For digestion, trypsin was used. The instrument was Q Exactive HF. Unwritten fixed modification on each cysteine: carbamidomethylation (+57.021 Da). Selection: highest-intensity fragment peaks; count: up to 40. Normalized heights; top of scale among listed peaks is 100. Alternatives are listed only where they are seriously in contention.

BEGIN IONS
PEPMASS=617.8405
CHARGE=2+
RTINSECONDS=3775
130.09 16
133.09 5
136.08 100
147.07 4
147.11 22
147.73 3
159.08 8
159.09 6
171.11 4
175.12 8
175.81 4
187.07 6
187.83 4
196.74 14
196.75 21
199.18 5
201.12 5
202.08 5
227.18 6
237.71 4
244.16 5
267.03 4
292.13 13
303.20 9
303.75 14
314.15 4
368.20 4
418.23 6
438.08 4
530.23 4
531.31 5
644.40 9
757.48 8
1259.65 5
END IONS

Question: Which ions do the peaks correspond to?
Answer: 147.11 -> y1, 303.20 -> y3, 418.23 -> y4, 531.31 -> y5, 644.40 -> y6, 757.48 -> y7, 187.07 -> b2, 130.09 -> y1-NH3, 159.08 -> a2, 199.18 -> internal-LI-CO, 227.18 -> internal-LI, 292.13 -> internal-YQ, 136.08 -> immonium Y

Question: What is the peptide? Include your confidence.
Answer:
1. DAYQLILDGVK (prob. 0.99)

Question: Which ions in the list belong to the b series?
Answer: b2.

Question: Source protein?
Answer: Apoptosis inhibitor 5 (API5, F6U2A1), residues 26 to 36 (not unique: other genes encoding it, 1).

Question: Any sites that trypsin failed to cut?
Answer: No site was missed.

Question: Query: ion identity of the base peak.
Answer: mz=136.08; ion=immonium Y; description=the immonium ion of tyrosine